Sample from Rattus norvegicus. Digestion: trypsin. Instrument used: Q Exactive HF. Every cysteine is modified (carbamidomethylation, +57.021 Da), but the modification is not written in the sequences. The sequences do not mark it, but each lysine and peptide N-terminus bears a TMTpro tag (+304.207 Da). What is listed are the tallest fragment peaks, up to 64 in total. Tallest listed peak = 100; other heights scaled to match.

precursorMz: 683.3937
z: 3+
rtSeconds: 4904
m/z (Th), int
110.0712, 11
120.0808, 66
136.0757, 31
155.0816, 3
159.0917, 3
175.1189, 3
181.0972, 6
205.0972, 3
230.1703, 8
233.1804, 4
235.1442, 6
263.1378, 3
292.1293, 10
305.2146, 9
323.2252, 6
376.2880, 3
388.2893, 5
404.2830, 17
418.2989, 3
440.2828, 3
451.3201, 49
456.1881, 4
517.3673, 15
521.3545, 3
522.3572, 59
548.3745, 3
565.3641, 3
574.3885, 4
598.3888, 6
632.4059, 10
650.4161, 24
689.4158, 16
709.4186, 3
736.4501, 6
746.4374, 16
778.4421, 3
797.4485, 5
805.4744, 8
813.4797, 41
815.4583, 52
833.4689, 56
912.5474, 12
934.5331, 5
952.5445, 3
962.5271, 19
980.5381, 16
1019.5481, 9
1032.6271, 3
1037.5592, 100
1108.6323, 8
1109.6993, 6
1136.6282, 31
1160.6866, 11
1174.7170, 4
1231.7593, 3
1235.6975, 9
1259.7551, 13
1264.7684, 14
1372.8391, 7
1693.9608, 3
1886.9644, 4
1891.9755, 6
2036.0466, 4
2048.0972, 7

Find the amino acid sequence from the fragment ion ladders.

The precursor sits at m/z 683.3937 with charge 3+, so the neutral mass is 2047.159 Da.

y-ion ladder, read starting at the C-terminus, from H2O plus a proton (19.018):
y1 451.3201: +432.3023 = K(+304.21)
y2 522.3572: +71.0371 = A
y3 650.4161: +128.0589 = Q
y4 813.4797: +163.0636 = Y
y5 912.5474: +99.0677 = V
End of the y ladder to MH+: 1135.62 = an open gap

b ladder from the N-terminus, baseline proton = 1.007:
b1 404.2830: +403.2757 = V with the terminal +304.21
b2 517.3673: +113.0843 = L/I
b3 574.3885: +57.0212 = G
b4 689.4158: +115.0273 = tentatively D
b5 746.4374: +57.0216 = G
b6 833.4689: +87.0315 = S
b7 980.5381: +147.0692 = F
b8 1037.5592: +57.0211 = G
b9 1136.6282: +99.0690 = V
b10 1235.6975: +99.0693 = V

Partial sequence: VLG<gap 115.0273>GSFGVVYQAK. I and L are not distinguished.

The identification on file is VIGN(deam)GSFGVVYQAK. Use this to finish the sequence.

115.0273 Da is N(deam), whose residues add up to 115.027.
Peptide mass: 2047.160 Da (calculated).

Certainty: 99%
Peak annotations: 120.08 -> F immonium, 136.08 -> Y immonium, 205.10 -> int FG, 235.14 -> int VY-CO, 263.14 -> int VY, 292.13 -> int YQ, 305.21 -> tag ion, 376.29 -> a(1), 404.28 -> b(1), 451.32 -> y(1), 517.37 -> b(2), 522.36 -> y(2), 574.39 -> b(3), 632.41 -> y(3)-H2O, 650.42 -> y(3), 689.42 -> b(4), 746.44 -> b(5), 805.47 -> a(6), 813.48 -> y(4), 815.46 -> b(6)-H2O, 833.47 -> b(6), 912.55 -> y(5), 952.54 -> a(7), 962.53 -> b(7)-H2O, 980.54 -> b(7), 1019.55 -> b(8)-H2O, 1037.56 -> b(8), 1108.63 -> a(9), 1136.63 -> b(9), 1235.70 -> b(10)